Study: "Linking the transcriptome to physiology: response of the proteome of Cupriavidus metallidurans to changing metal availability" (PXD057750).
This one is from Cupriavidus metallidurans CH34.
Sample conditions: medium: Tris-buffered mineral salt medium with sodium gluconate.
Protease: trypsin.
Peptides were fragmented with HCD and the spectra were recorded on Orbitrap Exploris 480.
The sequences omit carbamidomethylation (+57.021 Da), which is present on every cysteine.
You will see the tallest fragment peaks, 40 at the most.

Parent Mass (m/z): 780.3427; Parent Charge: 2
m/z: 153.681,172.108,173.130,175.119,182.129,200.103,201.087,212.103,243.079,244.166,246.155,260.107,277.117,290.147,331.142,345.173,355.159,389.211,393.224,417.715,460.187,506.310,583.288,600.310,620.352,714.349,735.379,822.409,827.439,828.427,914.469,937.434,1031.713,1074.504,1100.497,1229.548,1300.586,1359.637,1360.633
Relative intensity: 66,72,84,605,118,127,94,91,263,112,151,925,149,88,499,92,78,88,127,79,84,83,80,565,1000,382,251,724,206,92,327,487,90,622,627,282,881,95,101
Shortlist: {"MQAEYDSN[Deamidated]NIFAR": "95%"}
PTMs: deamidation on N8 | Chemical formula: C66H98N18O24S | Theoretical neutral mass: 1558.6722 Da | Error: -0.9 ppm | Intensity explained: 67% | Bond coverage: 11 of 12 | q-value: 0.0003 | Taxon: Cupriavidus metallidurans | Precursor neutral mass: 1558.671 Da
Fragment ions: y1 at 175.12; y2 at 246.16; y3 at 393.22; y4 at 506.31; y5 at 620.35; y6 at 735.38; y7 at 822.41; y8 at 937.43; y9 at 1100.50; y10 at 1229.55; y11 at 1300.59; b2 at 260.11; b3 at 331.14; b4 at 460.19; b2-NH3 at 243.08; internal-QA-CO at 172.11; internal-QA at 200.10; internal-AE at 201.09